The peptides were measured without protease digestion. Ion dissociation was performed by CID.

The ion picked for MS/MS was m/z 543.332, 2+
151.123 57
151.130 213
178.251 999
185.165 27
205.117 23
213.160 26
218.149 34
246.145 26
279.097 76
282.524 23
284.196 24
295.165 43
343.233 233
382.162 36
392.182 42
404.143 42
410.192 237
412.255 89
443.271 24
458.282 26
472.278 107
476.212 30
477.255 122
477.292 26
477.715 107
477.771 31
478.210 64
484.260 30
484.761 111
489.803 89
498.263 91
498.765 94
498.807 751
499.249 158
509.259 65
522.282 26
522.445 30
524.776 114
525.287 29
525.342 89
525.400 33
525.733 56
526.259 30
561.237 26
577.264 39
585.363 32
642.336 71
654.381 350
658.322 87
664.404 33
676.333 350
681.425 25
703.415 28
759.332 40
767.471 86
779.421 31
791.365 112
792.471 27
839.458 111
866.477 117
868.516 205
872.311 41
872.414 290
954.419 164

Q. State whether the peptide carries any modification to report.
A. No modification to report.

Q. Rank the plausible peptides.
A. GLIQIELTKA - confident, 98%

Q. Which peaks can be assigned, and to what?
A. {"218.149": "y2", "458.282": "y8 2+", "284.196": "b3", "412.255": "b4", "525.342": "b5", "654.381": "b6", "767.471": "b7", "868.516": "b8", "498.807": "b9 2+", "489.803": "b9-H2O 2+", "343.233": "int LTK", "472.278": "int ELTK"}

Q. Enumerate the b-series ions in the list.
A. b3, b4, b5, b6, b7, b8 and b9.

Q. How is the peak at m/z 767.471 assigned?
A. It is b7 at m/z 767.471: the first 7 residues (GLIQIEL), charge 1+.